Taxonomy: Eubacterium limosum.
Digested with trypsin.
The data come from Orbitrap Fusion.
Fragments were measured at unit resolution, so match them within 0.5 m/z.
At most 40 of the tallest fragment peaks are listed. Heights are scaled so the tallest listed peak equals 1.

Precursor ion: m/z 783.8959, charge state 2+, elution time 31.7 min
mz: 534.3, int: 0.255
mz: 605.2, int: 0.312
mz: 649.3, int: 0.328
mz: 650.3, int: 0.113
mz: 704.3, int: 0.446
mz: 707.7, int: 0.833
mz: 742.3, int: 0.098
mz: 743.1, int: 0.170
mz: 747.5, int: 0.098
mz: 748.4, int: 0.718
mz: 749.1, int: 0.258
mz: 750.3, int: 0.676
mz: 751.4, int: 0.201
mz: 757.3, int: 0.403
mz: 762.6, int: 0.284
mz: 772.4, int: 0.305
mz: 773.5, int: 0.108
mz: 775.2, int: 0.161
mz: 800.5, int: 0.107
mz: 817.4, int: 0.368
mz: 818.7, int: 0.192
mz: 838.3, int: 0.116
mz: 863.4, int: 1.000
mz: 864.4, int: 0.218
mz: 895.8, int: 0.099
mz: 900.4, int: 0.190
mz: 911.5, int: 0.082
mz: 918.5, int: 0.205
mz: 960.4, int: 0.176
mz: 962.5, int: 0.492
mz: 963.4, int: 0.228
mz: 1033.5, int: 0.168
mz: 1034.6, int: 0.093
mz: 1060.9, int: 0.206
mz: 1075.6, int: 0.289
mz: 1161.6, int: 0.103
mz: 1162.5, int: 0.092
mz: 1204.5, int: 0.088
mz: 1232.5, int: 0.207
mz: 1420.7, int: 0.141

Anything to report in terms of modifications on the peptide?
No, none.

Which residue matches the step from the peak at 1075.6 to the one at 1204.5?
The residue matching the gap of 128.9 is glutamate (E), residue mass 129.0.

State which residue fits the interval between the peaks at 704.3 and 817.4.
Gap: 113.1 | Match: leucine or isoleucine (L/I) | Residue mass: 113.1

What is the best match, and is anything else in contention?
AYGAELVLTDGAAGMK (0.99)

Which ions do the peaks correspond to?
y6+ 534.3; b6+ 605.2; y7+ 649.3; y7+ M+1 650.3; b7+ 704.3; y15++ 748.4; y8+ 750.3; y8+ M+1 751.4; precursor-H2O++ 775.2; b8+ 817.4; y9+ 863.4; y9+ M+1 864.4; b9-H2O+ 900.4; b9+ 918.5; y10+ 962.5; y10+ M+1 963.4; b10+ 1033.5; b10+ M+1 1034.6; y11+ 1075.6; b12+ 1161.6; b12+ M+1 1162.5; y12+ 1204.5; b13+ 1232.5; b15+ 1420.7

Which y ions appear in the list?
y6, y7, y8, y9, y10, y11, y12 and y15.

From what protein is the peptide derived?
Cysteine synthase (B2M23_08270, A0AAC9QTX2), residues 111 to 126; it is shared, with other genes numbering 1.

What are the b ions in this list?
b6, b7, b8, b9, b10, b12, b13 and b15.

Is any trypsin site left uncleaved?
None.